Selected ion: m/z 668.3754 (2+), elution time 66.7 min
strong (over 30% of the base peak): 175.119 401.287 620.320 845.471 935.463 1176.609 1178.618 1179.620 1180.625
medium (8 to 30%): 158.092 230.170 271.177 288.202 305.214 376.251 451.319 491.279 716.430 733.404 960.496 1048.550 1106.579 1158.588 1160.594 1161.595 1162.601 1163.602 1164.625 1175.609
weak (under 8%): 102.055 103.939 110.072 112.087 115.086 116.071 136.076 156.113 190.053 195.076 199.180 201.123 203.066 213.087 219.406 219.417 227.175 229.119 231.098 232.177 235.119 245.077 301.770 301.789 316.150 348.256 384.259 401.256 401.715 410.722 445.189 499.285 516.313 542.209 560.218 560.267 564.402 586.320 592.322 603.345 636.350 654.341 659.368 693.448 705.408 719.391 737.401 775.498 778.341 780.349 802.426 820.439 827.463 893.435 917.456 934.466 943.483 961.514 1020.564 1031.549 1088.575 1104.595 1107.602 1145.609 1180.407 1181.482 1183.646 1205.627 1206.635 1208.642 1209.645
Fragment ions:
| m/z | ion |
|---|---|
| 175.119 | y1 +R |
| 288.202 | y2 +I |
| 401.287 | y3 +I |
| 516.313 | y4 +N(+0.98) |
| 603.345 | y5 +S |
| 716.430 | y6 +I |
| 845.471 | y7 +E |
| 960.496 | y8 +D |
| 376.251 | b1 +(+304.21)-A |
| 491.279 | b2 +D |
| 620.320 | b3 +E |
| 733.404 | b4 +I |
| 820.439 | b5 +S |
| 935.463 | b6 +N(+0.98) |
| 1048.550 | b7 +I |
| 158.092 | y1-NH3 |
| 271.177 | y2-NH3 |
| 384.259 | y3-NH3 |
| 499.285 | y4-NH3 |
| 586.320 | y5-NH3 |
| 827.463 | y7-H2O |
| 802.426 | b5-H2O |
| 917.456 | b6-H2O |
| 348.256 | a1 |
| 592.322 | a3 |
| 705.408 | a4 |
| 659.368 | prec-H2O++ |
| 199.180 | internal-II-CO |
| 201.123 | internal-IS |
| 203.066 | internal-SN(+0.98) |
| 227.175 | internal-II |
| 229.119 | internal-N(+0.98)I |
| 245.077 | internal-DE |
| 316.150 | internal-ISN(+0.98) |
| 445.189 | internal-DEIS |
| 102.055 | immonium E |
| 112.087 | immonium R-NH3 |
| 305.214 | whole tag |
Leading candidate: (+304.21)-ADEISN(+0.98)IIR
How sure: 99%
Close rivals: none in contention
Modified residues: a TMTpro tag on the N-terminus and deamidation on N6
Formula: C51[13C]7H99N13[15N]2O20
Precursor error: -0.3 ppm
Cleavages seen: 8 of 8
Protein's organism: Arabidopsis thaliana
Neutral mass: 1334.736 Da

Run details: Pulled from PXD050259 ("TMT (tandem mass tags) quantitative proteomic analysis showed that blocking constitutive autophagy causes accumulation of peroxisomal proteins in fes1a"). Species of origin: Arabidopsis thaliana. Enzyme: trypsin. Acquisition details: instrument Q Exactive HF, fragmentation HCD.